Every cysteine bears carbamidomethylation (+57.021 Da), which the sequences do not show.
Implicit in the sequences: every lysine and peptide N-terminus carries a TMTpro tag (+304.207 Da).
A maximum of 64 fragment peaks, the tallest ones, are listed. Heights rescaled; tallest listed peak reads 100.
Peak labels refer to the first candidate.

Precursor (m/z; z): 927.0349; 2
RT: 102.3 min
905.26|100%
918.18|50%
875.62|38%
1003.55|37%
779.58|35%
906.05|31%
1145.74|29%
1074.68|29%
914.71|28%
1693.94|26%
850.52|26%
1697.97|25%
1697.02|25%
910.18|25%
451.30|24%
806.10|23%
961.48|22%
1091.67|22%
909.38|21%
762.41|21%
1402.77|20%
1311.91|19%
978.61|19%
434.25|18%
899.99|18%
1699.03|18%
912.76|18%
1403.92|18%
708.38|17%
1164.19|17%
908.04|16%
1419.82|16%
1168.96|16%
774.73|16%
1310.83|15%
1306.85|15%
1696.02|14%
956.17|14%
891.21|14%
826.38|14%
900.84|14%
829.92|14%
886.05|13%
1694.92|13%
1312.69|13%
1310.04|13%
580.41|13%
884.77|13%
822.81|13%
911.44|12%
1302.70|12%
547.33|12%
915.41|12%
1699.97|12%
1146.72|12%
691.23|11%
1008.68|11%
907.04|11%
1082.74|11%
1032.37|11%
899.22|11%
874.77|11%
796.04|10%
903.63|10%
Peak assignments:
434.25 b1
451.30 y1
547.33 b2
580.41 y2
708.38 y3
762.41 b4
779.58 y4
850.52 y5
875.62 b5
918.18 parent-H2O++
978.61 y6
1003.55 b6
1074.68 b7
1091.67 y7
1145.74 b8
1146.72 b8 M+1
1306.85 y9
1402.77 b10
1403.92 b10 M+1
1419.82 y10
Best match: ELSQLQAAQEK, probability 0.99
Elemental formula: C68[13C]14H139N17[15N]4O26
Share of listed intensity explained: 37%
Backbone bonds with an ion: 9 of 10
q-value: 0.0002
From protein: Centromere protein F (CENPF, P49454)
Measured neutral mass: 1852.055 Da

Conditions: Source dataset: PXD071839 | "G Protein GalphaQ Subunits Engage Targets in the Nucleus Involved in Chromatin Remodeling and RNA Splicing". Taxonomy: Homo sapiens. Proximity labeling screen to identify signaling partners of the G protein alpha subunit Galphaq in HEK293A cells using TurboID fused to wild-type or constitutively active (Q209L) Galphaq, with a plasma membrane-targeted TurboID-CaaX as a non-specific control, each in triplicate. Biotinylated proteins were captured by streptavidin and quantified by TMT10plex multiplexed LC-MS/MS. Sample conditions: strain: HEK293A; material: cells; extract: streptavidin pulldown of biotinylated proteins; multiplexed conditions: Galphaq(Q209L)-TurboID, Galphaq(wild type)-TurboID, TurboID-CaaX control. Enzymatic digestion was performed using trypsin. The instrument was Orbitrap Fusion, and the fragmentation method was CID. Fragment tolerance: 0.5 m/z.